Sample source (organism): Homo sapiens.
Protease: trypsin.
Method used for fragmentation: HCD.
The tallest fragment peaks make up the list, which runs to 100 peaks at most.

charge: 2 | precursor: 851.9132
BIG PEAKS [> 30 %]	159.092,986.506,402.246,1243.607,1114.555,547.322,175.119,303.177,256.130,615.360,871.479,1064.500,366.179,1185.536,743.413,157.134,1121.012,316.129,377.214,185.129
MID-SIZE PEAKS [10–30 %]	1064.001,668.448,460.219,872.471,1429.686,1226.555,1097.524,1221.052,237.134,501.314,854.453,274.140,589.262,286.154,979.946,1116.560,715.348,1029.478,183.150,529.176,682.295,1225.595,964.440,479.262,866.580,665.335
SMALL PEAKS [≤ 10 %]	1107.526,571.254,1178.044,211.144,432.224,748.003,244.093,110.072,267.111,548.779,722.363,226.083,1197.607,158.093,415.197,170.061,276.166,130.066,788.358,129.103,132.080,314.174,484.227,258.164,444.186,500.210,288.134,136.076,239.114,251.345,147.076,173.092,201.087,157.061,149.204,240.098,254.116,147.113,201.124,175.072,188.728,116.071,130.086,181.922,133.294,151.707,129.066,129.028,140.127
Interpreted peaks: 175.119 [y_1+ +R], 303.177 [y_2+ +Q], 402.246 [y_3+ +V], 501.314 [y_4+ +V], 615.360 [y_5+ +N], 743.413 [y_6+ +Q], 871.479 [y_7+ +Q], 986.506 [y_8+ +D], 1114.555 [y_9+ +Q], 1243.607 [y_10+ +E], 1429.686 [y_11+ +W], 715.348 [y_11++], 175.072 [b_2+ +SS], 274.140 [b_3+ +V], 460.219 [b_4+ +W], 589.262 [b_5+ +E], 158.093 [y_1-NH3+], 286.154 [y_2-NH3+], 854.453 [y_7-NH3+], 1097.524 [y_9-NH3+], 548.779 [y_9-H2O++], 1225.595 [y_10-H2O+], 157.061 [b_2-H2O+], 256.130 [b_3-H2O+], 571.254 [b_5-H2O+], 147.076 [a_2+], 432.224 [a_4+], 244.093 [int(QD)], 288.134 [int(WE-CO)], 316.129 [int(WE)], 415.197 [int(VWE)], 444.186 [int(WEQ)], 500.210 [int(QDQQ)], 159.092 [imm(W)]
Putative peptide: SSVWEQDQQNVVQR
Conf.: almost certain
Mods: none | Formula: C71H111N23O26 | Monoisotopic mass: 1701.8071 Da | Mass error: +2.8 ppm | Backbone bonds with an ion: 12 of 13 | Stretches of unproven order: none